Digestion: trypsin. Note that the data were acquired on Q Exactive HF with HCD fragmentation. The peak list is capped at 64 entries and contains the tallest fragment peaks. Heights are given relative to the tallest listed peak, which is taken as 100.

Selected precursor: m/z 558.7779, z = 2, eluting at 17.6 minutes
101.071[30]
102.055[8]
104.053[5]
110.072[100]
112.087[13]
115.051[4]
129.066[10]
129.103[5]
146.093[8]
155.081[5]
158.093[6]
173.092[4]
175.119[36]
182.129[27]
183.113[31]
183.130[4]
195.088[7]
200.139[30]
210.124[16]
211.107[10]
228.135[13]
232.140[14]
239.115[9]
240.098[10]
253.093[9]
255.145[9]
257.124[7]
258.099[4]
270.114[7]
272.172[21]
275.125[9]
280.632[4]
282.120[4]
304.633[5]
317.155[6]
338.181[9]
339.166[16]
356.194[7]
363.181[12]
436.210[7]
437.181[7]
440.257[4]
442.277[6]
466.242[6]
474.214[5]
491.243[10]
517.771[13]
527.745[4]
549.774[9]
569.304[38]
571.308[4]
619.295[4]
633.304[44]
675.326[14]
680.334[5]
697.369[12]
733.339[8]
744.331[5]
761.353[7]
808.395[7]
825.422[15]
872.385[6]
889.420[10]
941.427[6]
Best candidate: QVQQPVM[Oxidation]DR
Match confidence: 0.99
Elemental formula: C45H77N15O16S
Calculated monoisotopic mass: 1115.5393 Da
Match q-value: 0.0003
Order taken from the database: Q1-V2, P5-V6, M7-D8
Assignments: 101.071 [a1] | 104.053 [immonium M] | 112.087 [immonium R-NH3] | 158.093 [y1-NH3] | 175.119 [y1] | 200.139 [a2] | 210.124 [b2-H2O] | 211.107 [b2-NH3] | 228.135 [b2] | 317.155 [y5++] | 338.181 [b3-H2O] | 339.166 [b3-NH3] | 356.194 [b3] | 436.210 [y7-H2O++] | 437.181 [y3] | 466.242 [b4-H2O] | 549.774 [parent-H2O++] | 569.304 [y5-CH4SO] | 633.304 [y5] | 744.331 [y6-NH3] | 761.353 [y6] | 825.422 [y7-CH4SO] | 872.385 [y7-NH3] | 889.420 [y7]